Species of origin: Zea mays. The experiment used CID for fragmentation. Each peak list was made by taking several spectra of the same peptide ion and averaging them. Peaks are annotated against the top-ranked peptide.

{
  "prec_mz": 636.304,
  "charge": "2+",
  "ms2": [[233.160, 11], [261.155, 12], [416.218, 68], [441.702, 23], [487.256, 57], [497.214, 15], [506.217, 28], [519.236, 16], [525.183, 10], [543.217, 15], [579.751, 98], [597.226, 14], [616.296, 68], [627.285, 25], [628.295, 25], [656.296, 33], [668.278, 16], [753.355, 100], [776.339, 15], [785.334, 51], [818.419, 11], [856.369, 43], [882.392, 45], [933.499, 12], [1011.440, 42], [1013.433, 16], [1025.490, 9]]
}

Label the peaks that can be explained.
ion	m/z
y(4)	416.22
y(5)	487.26
y(6)	616.30
y(7)	753.36
y(8)	882.39
y(8)²⁺	441.70
y(9)	1011.44
y(9)²⁺	506.22
y(10)²⁺	579.75
b(2)	261.16
b(4)	519.24
b(5)	656.30
b(6)	785.33
b(7)	856.37
y(9)-H2O²⁺	497.21
a(2)	233.16
a(5)	628.30
prec-H2O²⁺	627.29
internal EEHE	525.18
internal FEEH	543.22

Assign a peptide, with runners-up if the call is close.
IFEEHEAPGSR - 0.99

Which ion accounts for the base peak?
The peak at m/z 753.355 is the ion y(7), which here means the last 7 residues (HEAPGSR), charge 1+.

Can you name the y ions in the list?
y4, y5, y6, y7, y8, y9 and y10.